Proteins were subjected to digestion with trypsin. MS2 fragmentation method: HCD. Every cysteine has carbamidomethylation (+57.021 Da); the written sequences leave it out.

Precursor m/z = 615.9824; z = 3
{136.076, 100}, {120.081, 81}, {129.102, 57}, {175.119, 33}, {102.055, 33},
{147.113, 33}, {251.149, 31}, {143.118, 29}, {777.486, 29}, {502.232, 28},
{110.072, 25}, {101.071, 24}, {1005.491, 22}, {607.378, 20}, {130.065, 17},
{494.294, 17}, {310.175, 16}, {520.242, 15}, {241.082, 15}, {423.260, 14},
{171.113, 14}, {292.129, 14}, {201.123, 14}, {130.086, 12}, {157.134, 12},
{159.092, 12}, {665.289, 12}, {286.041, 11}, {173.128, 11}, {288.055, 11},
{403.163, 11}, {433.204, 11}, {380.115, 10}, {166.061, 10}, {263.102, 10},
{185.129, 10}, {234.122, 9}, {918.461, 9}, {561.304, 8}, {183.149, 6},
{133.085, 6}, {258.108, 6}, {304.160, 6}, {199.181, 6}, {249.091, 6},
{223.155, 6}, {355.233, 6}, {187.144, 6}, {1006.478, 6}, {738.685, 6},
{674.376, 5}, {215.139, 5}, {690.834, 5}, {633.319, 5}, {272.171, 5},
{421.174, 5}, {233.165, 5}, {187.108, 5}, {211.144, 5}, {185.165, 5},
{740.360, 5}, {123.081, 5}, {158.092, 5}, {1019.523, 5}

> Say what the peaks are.
* 147.113 = y1 +K
* 310.175 = y2 +Y
* 423.260 = y3 +L
* 494.294 = y4 +A
* 607.378 = y5 +L
* 777.486 = y7 +GI
* 249.091 = b2 +TM(ox)
* 421.174 = b4 +AT
* 520.242 = b5 +V
* 129.102 = y1-18
* 130.086 = y1-17
* 403.163 = b4-18
* 502.232 = b5-18
* 665.289 = b6-18
* 292.129 = a3
* 355.233 = internal-GILA
* 101.071 = imm(Q)
* 102.055 = imm(E)
* 136.076 = imm(Y)

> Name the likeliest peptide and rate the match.
TM(ox)ATVYQEEGILALYK
Chance of being right: 0.99
Alternative assignments: none

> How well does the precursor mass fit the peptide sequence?
m/z calculated: 615.9816. Resulting error: +1.3 ppm.

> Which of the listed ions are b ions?
b2, b4 and b5.

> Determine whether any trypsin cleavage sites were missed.
Zero missed sites.

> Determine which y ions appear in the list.
y1, y2, y3, y4, y5 and y7.